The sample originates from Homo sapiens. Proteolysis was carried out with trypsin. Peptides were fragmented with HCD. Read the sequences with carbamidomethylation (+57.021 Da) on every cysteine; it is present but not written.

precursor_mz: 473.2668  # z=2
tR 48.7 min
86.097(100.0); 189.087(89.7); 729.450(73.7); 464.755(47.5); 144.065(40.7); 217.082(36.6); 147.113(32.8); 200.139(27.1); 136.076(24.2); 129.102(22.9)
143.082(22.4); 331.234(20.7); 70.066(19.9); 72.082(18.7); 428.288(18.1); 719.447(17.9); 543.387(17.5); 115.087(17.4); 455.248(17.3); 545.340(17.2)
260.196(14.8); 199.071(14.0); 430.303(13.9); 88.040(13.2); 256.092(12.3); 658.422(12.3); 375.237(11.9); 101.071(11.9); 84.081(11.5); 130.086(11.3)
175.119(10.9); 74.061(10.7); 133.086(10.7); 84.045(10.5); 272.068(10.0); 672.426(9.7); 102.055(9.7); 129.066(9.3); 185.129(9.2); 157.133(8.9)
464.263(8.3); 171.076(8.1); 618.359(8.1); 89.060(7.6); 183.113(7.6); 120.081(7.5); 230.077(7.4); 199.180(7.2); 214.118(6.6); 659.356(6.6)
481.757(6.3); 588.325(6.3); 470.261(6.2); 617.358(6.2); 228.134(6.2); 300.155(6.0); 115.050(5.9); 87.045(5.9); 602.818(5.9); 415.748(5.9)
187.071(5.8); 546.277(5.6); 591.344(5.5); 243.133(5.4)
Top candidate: DTGELVALK (85%); or anything else (15%)
Mods: none
Elemental formula: C41H72N10O15
Share of listed intensity explained: 60%
Precursor neutral mass: 944.519 Da
Assignments:
m/z 72.082: immonium V
m/z 74.061: immonium T
m/z 84.045: immonium E-H2O
m/z 84.081: immonium K-NH3
m/z 86.097: immonium L/I
m/z 88.040: a1
m/z 102.055: immonium E
m/z 129.102: y1-H2O
m/z 130.086: y1-NH3
m/z 147.113: y1
m/z 157.133: int AL-CO
m/z 185.129: int AL
m/z 187.071: int GE
m/z 189.087: a2
m/z 199.071: b2-H2O
m/z 217.082: b2
m/z 243.133: int EL
m/z 256.092: b3-H2O
m/z 260.196: y2
m/z 300.155: int GEL
m/z 331.234: y3
m/z 415.748: y8^2
m/z 430.303: y4
m/z 464.263: prec-H2O^2
m/z 464.755: prec-NH3^2
m/z 543.387: y5
m/z 672.426: y6
m/z 729.450: y7